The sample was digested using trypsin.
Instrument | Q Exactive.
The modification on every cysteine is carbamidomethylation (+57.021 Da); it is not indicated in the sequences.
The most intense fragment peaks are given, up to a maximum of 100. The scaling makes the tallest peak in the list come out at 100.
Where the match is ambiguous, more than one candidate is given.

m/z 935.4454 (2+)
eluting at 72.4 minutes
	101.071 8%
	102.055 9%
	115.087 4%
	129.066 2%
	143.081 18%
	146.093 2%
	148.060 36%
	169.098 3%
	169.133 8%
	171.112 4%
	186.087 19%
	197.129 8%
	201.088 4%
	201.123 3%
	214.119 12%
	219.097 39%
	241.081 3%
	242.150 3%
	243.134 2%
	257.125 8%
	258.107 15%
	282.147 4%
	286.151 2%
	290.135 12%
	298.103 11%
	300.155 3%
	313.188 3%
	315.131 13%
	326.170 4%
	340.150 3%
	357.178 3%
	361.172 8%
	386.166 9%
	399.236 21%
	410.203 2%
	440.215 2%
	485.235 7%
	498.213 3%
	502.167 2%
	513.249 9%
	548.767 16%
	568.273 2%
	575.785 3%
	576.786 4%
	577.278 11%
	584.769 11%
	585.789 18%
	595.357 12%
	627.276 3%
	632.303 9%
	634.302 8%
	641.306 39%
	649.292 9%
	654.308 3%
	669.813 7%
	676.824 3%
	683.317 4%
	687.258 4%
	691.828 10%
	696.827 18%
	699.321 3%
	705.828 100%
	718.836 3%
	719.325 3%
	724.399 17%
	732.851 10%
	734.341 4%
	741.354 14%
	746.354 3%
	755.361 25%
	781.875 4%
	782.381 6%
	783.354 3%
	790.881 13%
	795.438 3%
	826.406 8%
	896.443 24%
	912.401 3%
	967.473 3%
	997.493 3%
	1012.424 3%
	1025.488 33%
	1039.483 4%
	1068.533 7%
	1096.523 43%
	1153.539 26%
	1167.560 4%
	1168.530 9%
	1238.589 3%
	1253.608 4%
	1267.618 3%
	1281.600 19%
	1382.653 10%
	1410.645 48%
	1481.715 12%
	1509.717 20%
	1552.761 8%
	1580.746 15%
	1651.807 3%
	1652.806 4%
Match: LERPVEGDEAGQEVAAAE 99%
Modifications: none; Molecular formula: C77H124N22O32; Calculated mass: 1868.8752 Da; Precursor mass error: +0.6 ppm; Share of listed intensity explained: 81%; Backbone bonds with an ion: 14 of 17
Peak labels: 148.060 [y1]; 219.097 [y2]; 290.135 [y3]; 361.172 [y4]; 243.134 [b2]; 399.236 [b3]; 595.357 [b5]; 724.399 [b6]; 896.443 [b8]; 1025.488 [b9]; 513.249 [b9++]; 1096.523 [b10]; 548.767 [b10++]; 1153.539 [b11]; 577.278 [b11++]; 1281.600 [b12]; 641.306 [b12++]; 1410.645 [b13]; 705.828 [b13++]; 1509.717 [b14]; 755.361 [b14++]; 1580.746 [b15]; 790.881 [b15++]; 1651.807 [b16]; 826.406 [b16++]; 201.088 [y2-H2O]; 568.273 [b11-H2O++]; 632.303 [b12-H2O++]; 696.827 [b13-H2O++]; 746.354 [b14-H2O++]; 781.875 [b15-H2O++]; 997.493 [a9]; 1068.533 [a10]; 1253.608 [a12]; 1382.653 [a13]; 1481.715 [a14]; 1552.761 [a15]; 115.087 [int AA-CO]; 129.066 [int AG]; 143.081 [int AA]; 169.133 [int PV-CO]; 171.112 [int VA]; 186.087 [int GQ]; 197.129 [int PV]; 214.119 [int AAA]; 242.150 [int VAA]; 257.125 [int AGQ]; 258.107 [int QE]; 282.147 [int EVA-H2O]; 286.151 [int ER]; 300.155 [int EVA]; 313.188 [int VAAA]; 315.131 [int GQE]; 326.170 [int PVE]; 357.178 [int QEV]; 386.166 [int EAGQ]; 101.071 [Q immonium]; 102.055 [E immonium]; 782.381 [b15-H2O++ isotope]; 1652.806 [b16 isotope]